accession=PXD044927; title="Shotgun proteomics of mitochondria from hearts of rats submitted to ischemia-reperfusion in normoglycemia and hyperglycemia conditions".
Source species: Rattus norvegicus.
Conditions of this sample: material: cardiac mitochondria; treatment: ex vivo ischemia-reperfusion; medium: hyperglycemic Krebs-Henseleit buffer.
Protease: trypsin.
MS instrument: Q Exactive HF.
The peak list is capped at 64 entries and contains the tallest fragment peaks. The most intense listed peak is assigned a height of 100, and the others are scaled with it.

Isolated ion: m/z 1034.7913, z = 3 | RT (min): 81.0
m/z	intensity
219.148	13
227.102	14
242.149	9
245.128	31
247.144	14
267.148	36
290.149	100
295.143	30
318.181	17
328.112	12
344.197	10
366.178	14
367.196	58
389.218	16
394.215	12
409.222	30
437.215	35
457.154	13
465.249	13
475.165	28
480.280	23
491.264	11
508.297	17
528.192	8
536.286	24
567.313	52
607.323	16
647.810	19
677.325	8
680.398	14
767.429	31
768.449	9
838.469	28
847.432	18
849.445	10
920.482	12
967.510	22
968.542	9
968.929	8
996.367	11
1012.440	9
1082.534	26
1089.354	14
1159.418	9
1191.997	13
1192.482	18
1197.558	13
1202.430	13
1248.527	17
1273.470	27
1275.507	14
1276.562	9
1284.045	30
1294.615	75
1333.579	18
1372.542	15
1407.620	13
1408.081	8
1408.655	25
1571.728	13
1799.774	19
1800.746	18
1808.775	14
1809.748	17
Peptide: AAFFVALDEDSHC[+125.0477]YNPDDEASLSLYGK
Confidence: very strong
Mods: N-ethylmaleimide on C13
Elemental formula: C138H196N32O48S
Calculated monoisotopic mass: 3101.3600 Da
Bonds covered: 20 of 26
Protein: Carnitine O-palmitoyltransferase 1, muscle isoform (Cpt1b, Q63704)
Location: 415-441
Taxon: Rattus norvegicus
Measured neutral mass: 3101.352 Da
Residues whose order the peaks leave open: A1-F3, D8-D10, Y25-K27
Assignments:
367.20 → y3 +YGK
480.28 → y4 +L
567.31 → y5 +S
680.40 → y6 +L
767.43 → y7 +S
838.47 → y8 +A
967.51 → y9 +E
1082.53 → y10 +D
1197.56 → y11 +D
1294.62 → y12 +P
647.81 → y12++
1408.66 → y13 +N
1571.73 → y14 +Y
1799.77 → y15 +C[+125.0477]
968.93 → y16++ +H
1012.44 → y17++ +S
1192.00 → y20++ +DED
1248.53 → y21++ +L
1284.05 → y22++ +A
1333.58 → y23++ +V
290.15 → b3 +AAF
437.22 → b4 +F
536.29 → b5 +V
607.32 → b6 +A
409.22 → a4
219.15 → int FV-CO
247.14 → int FV
267.15 → int FF-CO
295.14 → int FF
318.18 → int FVA
328.11 → int PDD
366.18 → int AFF
394.22 → int FFV
457.15 → int PDDE
465.25 → int AFFV
528.19 → int PDDEA